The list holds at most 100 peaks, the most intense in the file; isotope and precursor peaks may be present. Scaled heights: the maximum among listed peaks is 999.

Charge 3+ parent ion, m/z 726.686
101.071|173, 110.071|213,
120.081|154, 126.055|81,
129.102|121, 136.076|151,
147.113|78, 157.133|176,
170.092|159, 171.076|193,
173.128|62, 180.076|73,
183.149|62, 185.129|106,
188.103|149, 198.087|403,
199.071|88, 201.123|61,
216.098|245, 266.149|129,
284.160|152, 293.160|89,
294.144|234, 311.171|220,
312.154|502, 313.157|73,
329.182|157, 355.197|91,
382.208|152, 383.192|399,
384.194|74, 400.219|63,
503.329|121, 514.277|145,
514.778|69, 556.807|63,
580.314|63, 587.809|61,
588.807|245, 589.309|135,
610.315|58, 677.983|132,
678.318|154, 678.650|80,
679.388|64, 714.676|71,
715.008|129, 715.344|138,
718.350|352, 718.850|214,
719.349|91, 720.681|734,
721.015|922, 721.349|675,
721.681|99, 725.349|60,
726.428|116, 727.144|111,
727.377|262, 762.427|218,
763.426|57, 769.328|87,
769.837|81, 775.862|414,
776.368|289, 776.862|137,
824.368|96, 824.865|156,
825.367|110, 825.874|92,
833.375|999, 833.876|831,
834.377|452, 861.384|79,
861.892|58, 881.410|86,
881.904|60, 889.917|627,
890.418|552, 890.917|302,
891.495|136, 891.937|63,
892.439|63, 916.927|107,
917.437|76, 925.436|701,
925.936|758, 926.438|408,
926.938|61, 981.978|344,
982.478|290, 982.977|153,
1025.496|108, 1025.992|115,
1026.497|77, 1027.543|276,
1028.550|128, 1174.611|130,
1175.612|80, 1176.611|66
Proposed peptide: QSIAIDDC[Carbamidomethyl]TFHQC[Carbamidomethyl]VRLSK
Conf.: 99%
PTMs: carbamidomethylation on C8 and carbamidomethylation on C13
Molecular formula: C91H148N28O30S2
Calculated monoisotopic mass: 2177.0358 Da
Cleavages seen: 12 of 17
Neutral mass: 2177.036 Da
Peak labels: 147.113: y1, 503.329: y4, 762.427: y6, 1027.543: y8, 514.277: y8^2, 1174.611: y9, 587.809: y9^2, 718.350: y11^2, 775.862: y12^2, 833.375: y13^2, 889.917: y14^2, 925.436: y15^2, 981.978: y16^2, 1025.496: y17^2, 216.098: b2, 329.182: b3, 400.219: b4, 129.102: y1-H2O, 824.368: y13-H2O^2, 824.865: y13-NH3^2, 881.410: y14-NH3^2, 916.927: y15-NH3^2, 198.087: b2-H2O, 199.071: b2-NH3, 311.171: b3-H2O, 312.154: b3-NH3, 382.208: b4-H2O, 383.192: b4-NH3, 610.315: b6-H2O, 101.071: a1, 188.103: a2, 720.681: parent-H2O^3, 157.133: internal IA-CO, 173.128: internal SI-CO, 185.129: internal IA, 201.123: internal SI, 110.071: imm(H), 120.081: imm(F), 313.157: b3-NH3+i, 384.194: b4-NH3+i, 514.778: y8^2+i, 718.850: y11^2+i, 719.349: y11^2+2i, 721.015: parent-H2O^3+i, 721.349: parent-H2O^3+2i, 721.681: parent-H2O^3+3i, 763.426: y6+i, 776.368: y12^2+i, 825.367: y13-NH3^2+i, 825.874: y13-NH3^2+2i, 833.876: y13^2+i, 834.377: y13^2+2i, 881.904: y14-NH3^2+i, 890.418: y14^2+i, 890.917: y14^2+2i, 917.437: y15-NH3^2+i, 925.936: y15^2+i, 926.438: y15^2+2i, 926.938: y15^2+3i, 982.478: y16^2+i, 982.977: y16^2+2i, 1025.992: y17^2+i, 1026.497: y17^2+2i, 1028.550: y8+i, 1175.612: y9+i, 1176.611: y9+2i

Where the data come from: This one is from Homo sapiens. Recorded for this sample: material: brain; extract: sarkosyl-insoluble fraction; clinical group: Parkinson's disease; method: label-free LC-MS/MS, Q Exactive Plus. Protease used: trypsin. Note that fragmentation was by HCD.